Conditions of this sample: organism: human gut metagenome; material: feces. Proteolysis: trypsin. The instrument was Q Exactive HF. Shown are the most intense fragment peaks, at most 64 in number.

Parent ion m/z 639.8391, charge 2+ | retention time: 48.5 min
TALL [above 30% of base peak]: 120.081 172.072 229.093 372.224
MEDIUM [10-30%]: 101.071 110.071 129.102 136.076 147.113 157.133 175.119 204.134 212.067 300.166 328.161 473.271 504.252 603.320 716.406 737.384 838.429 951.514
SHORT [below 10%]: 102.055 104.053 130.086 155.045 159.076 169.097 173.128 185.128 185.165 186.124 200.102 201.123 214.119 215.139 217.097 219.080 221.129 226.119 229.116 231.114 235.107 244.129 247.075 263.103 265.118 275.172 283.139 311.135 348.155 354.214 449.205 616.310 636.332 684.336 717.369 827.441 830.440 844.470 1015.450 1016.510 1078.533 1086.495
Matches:
* NGGVITTYTPAGK - 0.99
Theoretical neutral mass: 1277.6616 Da | Share of listed intensity explained: 63% | Bond coverage: 11 of 12 | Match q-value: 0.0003 | Observed mass: 1277.664 Da | Order taken from the database: N1-G2
Peak identities: b3 (229.093); y4 (372.224); b2 (172.072); y1-H2O (129.102); y8 (838.429); b4 (328.161); imm. Y (136.076); y9 (951.514); a4 (300.166); y2 (204.134); y5 (473.271); y1 (147.113); y7 (737.384); b3-NH3 (212.067); y4-H2O (354.214); y2-H2O (186.124); y6 (636.332); b2-NH3 (155.045); y1-NH3 (130.086); GGV internal (214.119); y3 (275.172); PA internal (169.097); b4-NH3 (311.135); PAG internal (226.119); TY internal (265.118); IT internal (215.139)